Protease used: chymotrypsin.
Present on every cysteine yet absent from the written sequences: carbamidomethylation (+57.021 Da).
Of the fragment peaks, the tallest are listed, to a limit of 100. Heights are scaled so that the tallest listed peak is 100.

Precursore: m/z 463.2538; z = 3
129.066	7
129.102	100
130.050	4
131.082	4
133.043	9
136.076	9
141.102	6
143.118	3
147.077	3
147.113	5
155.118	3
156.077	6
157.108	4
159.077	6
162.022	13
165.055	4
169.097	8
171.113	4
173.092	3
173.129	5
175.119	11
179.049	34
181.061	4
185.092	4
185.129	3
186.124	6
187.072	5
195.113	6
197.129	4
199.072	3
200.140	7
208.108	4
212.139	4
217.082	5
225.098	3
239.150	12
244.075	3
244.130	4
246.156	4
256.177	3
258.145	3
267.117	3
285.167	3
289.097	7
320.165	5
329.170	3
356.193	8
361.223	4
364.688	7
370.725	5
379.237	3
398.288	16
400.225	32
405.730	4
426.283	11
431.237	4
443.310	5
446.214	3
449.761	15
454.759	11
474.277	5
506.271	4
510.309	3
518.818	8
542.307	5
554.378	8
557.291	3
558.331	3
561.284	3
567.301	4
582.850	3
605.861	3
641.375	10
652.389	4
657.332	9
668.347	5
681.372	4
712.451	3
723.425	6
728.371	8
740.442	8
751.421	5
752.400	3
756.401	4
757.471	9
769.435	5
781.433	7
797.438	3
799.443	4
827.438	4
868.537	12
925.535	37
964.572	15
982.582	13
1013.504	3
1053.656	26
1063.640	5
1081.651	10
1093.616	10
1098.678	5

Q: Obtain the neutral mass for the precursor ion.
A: By the relation M = (m/z − 1.00728) × 3, M is 1386.740 Da.

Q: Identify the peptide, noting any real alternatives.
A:
1. VRGIKGEKNVQC	99%

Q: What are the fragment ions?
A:
- Imm-C(cam), 133.043
- y(1), 179.049
- b(2)-NH3, 239.150
- b(2), 256.177
- y(2)-H2O, 289.097
- b(7)^2, 370.725
- a(4), 398.288
- b(4), 426.283
- b(5), 554.378
- a(7), 712.451
- b(7), 740.442
- b(8), 868.537
- b(9)-H2O, 964.572
- b(9), 982.582
- a(10), 1053.656
- b(10)-H2O, 1063.640
- b(10), 1081.651

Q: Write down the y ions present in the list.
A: y1.

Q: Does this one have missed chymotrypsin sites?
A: Count: 0.

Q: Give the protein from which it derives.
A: Malate dehydrogenase, mitochondrial (mdh-2, O02640), residues 267 to 278.

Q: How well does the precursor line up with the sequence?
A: Calc. m/z 463.2540, error -0.4 ppm.